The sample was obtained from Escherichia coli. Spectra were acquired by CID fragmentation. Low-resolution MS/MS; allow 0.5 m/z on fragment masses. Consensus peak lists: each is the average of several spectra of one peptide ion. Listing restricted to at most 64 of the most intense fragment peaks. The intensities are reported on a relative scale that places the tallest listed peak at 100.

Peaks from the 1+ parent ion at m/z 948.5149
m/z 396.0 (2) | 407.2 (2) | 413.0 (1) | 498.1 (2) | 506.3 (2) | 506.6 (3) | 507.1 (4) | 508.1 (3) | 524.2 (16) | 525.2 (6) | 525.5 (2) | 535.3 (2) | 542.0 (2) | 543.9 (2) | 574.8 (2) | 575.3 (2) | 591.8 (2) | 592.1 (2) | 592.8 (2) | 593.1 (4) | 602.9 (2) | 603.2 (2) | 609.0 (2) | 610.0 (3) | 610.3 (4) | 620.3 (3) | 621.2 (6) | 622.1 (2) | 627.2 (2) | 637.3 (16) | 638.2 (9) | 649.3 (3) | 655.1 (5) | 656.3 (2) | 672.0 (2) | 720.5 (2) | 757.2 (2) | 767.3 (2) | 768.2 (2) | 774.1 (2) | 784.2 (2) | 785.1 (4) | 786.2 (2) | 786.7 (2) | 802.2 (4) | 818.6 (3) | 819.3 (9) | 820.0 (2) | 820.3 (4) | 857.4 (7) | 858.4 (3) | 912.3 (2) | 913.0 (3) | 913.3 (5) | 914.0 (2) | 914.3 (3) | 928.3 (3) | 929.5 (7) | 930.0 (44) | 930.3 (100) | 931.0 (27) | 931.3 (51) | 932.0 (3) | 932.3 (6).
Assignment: EGLNQIFK [99%]
Modified residues: none
Chemical formula: C43H69N11O13
Calculated mass: 947.5076 Da
From protein: Iron-sulfur cluster assembly protein SufA (sufA, P77667)
Organism: Escherichia coli
Order not fixed by the main ion series: G2-K8
Peaks accounted for: 819.3: y7, 524.2: b5-H2O, 637.3: b6-H2O, 930.3: p-H2O, 525.2: b5-H2O iso1, 638.2: b6-H2O iso1